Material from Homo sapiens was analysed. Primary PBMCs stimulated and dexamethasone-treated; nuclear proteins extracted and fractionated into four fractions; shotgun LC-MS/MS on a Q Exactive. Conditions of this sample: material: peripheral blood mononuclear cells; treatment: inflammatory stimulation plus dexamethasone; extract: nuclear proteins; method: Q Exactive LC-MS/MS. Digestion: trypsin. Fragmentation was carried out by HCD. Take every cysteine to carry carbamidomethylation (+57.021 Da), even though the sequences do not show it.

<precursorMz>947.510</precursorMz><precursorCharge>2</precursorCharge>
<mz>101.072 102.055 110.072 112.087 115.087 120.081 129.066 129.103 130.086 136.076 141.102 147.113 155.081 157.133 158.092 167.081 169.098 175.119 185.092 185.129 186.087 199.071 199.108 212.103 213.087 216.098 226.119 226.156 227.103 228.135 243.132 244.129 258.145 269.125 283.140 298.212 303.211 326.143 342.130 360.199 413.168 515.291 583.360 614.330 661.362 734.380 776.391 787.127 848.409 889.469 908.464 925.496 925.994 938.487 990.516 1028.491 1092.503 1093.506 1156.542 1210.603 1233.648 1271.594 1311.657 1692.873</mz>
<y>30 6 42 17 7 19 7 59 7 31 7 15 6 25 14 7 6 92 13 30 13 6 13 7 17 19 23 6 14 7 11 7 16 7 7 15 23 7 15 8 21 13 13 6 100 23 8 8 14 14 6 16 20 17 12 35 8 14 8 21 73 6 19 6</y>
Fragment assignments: 101.072 imm Q, 102.055 imm E, 112.087 imm R-NH3, 136.076 imm Y, 157.133 a2, 158.092 y1-NH3, 175.119 y1, 185.129 b2, 186.087 GQ internal, 243.132 LE internal, 298.212 b3, 360.199 y3, 583.360 b5, 661.362 y6, 734.380 y13^2, 776.391 y7, 889.469 y8, 990.516 y9, 1210.603 y11, 1233.648 b11, 1311.657 y12, 1692.873 y15-NH3
Sequences that fit:
- ALLERTGYTLDVTTGQR 0.99
Mods: none
Molecular formula: C81H136N24O28
Cleavages seen: 11 of 16
Order not fixed by the main ion series: A1-L2, G7-Y8, V12-T14, G15-Q16